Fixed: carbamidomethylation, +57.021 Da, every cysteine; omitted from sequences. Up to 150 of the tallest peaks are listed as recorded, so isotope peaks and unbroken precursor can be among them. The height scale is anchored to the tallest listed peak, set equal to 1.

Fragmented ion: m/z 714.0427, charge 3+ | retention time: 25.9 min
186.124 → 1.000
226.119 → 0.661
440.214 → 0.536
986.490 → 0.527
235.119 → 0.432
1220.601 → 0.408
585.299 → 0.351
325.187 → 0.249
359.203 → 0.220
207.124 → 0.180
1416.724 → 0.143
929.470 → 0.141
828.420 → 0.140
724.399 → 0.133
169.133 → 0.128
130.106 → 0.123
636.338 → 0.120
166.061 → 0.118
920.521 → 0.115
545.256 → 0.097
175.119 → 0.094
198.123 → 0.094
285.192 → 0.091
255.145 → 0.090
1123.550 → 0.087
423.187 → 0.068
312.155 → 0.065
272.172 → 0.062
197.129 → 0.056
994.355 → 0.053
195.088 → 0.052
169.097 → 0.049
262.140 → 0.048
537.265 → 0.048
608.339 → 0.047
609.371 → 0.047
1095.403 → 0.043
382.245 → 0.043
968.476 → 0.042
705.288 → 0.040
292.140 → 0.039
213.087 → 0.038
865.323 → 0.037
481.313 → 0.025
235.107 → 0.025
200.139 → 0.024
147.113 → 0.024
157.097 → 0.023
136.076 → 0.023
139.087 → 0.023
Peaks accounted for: 175.12 -> y1; 272.17 -> y2; 359.20 -> y3; 585.30 -> y5; 828.42 -> y8; 929.47 -> y9; 986.49 -> y10; 1123.55 -> y11; 1220.60 -> y12; 1416.72 -> y14; 157.10 -> b2; 285.19 -> b3; 382.25 -> b4; 609.37 -> b6; 724.40 -> b7; 920.52 -> b9; 255.15 -> y2-NH3; 968.48 -> y10-H2O; 139.09 -> b2-H2O; 292.14 -> internal PHG; 312.16 -> internal VDP; 325.19 -> internal PQV; 440.21 -> internal PQVD; 537.27 -> internal PQVDP; 636.34 -> internal PQVDPV
Interpretation: VGKPQVDPVPHGTGSVPESPR [very strong, 99%]
Mods: none
Matched intensity: 52%
Neutral mass: 2139.106 Da
Likely also present: ADFTECCPADDK (2+), giving 147.11 -> y1; 262.14 -> y2; 545.26 -> y5; 705.29 -> y6; 865.32 -> y7; 994.36 -> y8; 1095.40 -> y9

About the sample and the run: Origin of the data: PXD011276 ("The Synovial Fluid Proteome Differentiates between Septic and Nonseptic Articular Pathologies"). The analysed material came from Equus caballus. Experimental condition: material: synovial fluid; health: osteochondrosis; extract: ProteoMiner low-abundance protein enrichment, on-bead tryptic digest. The protease here was trypsin. The measurements were made on Q Exactive.